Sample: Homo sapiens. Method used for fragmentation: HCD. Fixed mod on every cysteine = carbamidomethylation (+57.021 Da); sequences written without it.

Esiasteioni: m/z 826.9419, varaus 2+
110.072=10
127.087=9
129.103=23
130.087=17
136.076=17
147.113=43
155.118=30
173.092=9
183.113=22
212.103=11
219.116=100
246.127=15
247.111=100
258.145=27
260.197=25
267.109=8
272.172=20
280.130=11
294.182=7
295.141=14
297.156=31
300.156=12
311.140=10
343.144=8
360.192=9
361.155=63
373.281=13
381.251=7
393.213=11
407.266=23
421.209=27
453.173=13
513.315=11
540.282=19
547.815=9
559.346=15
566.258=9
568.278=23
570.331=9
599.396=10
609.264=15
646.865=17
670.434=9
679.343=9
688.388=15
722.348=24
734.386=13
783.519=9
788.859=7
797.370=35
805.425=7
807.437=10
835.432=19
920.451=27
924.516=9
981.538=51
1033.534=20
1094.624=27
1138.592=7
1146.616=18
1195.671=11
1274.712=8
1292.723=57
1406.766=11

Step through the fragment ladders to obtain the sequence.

Precursor record: m/z 826.9419 | charge 2+ | neutral mass 1651.869 Da.

The y ladder begins at 19.018 (water plus a proton) and is read from the C-terminus:
y1 147.113: +128.095 = K
y2 260.197: +113.084 = L/I
y3 373.281: +113.084 = L/I
y ion 559.346: +186.065 = possibly W, or A + D, or E + G
y ion 688.388: +129.042 = E
y ion 924.516: +236.128 = possibly H + V
y ion 981.538: +57.022 = G
y ion 1094.624: +113.086 = L/I
y ion 1195.671: +101.047 = T
y ion 1292.723: +97.052 = P
y ion 1406.766: +114.043 = N
The whole peptide (MH+) lies 246.11 above the last y ion, matching possibly M(+15.99) + V

The b ions, taken from the N-terminus, build up from a proton (1.007):
b2 247.111: +246.104 = possibly M(+15.99) + V
b3 361.155: +114.044 = N

Partial sequence: [246.104 Da]NPTLG[236.128 Da]E[186.065 Da]LLK. L stands for leucine or isoleucine, which have the same mass.

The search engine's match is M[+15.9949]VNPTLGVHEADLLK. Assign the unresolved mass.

- M[+15.9949]V: calculated 246.104, observed 246.104
- VH: calculated 236.127, observed 236.128
- AD: calculated 186.064, observed 186.065
The peptide's calculated mass is 1651.860 Da.

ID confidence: high
Matched peaks:
147.113: y1 +K
260.197: y2 +L
373.281: y3 +L
559.346: y5 +AD
688.388: y6 +E
924.516: y8 +VH
981.538: y9 +G
1094.624: y10 +L
547.815: y10++
1195.671: y11 +T
1292.723: y12 +P
646.865: y12++
1406.766: y13 +N
247.111: b2 +M[+15.9949]V
361.155: b3 +N
129.103: y1-H2O
130.087: y1-NH3
807.437: y7-H2O
1274.712: y12-H2O
183.113: b2-CH4SO
297.156: b3-CH4SO
343.144: b3-H2O
219.116: a2
212.103: internal NP
267.109: internal HE
300.156: internal ADL
453.173: internal HEAD
110.072: imm H